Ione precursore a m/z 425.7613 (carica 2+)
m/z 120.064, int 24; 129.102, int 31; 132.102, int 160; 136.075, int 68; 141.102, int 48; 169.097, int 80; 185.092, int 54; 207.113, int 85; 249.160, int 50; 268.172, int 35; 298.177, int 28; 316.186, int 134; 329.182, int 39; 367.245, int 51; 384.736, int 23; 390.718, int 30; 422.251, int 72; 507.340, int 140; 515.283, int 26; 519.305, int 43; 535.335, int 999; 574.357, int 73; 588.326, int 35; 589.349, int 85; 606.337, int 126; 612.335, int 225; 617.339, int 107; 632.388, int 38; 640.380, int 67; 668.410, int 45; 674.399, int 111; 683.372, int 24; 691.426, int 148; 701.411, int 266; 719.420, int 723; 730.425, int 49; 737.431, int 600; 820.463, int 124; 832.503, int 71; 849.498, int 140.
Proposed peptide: LPRPAPSL 99%
Share of listed intensity explained: 72%; Backbone bonds with an ion: 6 of 7; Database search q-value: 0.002; Order taken from the database: P4-A5
Fragment ions: y1 = 132.102, internal PA-CO = 141.102, internal PA = 169.097, internal PS = 185.092, b5²⁺ = 268.172, y3-H2O = 298.177, y3 = 316.186, b3 = 367.245, internal PRPA = 422.251, a5 = 507.340, internal PRPAP = 519.305, b5 = 535.335, internal PRPAPS = 606.337, b6 = 632.388, y6 = 640.380, a7 = 691.426, b7-H2O = 701.411, b7 = 719.420, y7 = 737.431

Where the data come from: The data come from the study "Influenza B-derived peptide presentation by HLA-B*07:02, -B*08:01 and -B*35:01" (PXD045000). The origin of the sample is Homo sapiens. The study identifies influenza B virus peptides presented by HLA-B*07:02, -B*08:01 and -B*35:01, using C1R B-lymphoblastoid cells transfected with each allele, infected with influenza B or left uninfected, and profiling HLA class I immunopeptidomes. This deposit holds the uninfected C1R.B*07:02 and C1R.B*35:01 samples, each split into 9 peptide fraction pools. Experimental condition: strain: C1R.B*07:02; material: B-lymphoblastoid cells; genotype: transfected with HLA-B*07:02; treatment: uninfected; extract: HLA class I peptides immunopurified with W6/32 antibody; fraction: pool 4. Proteolytic digestion was not part of the sample preparation. The mass spectrometer was Q Exactive.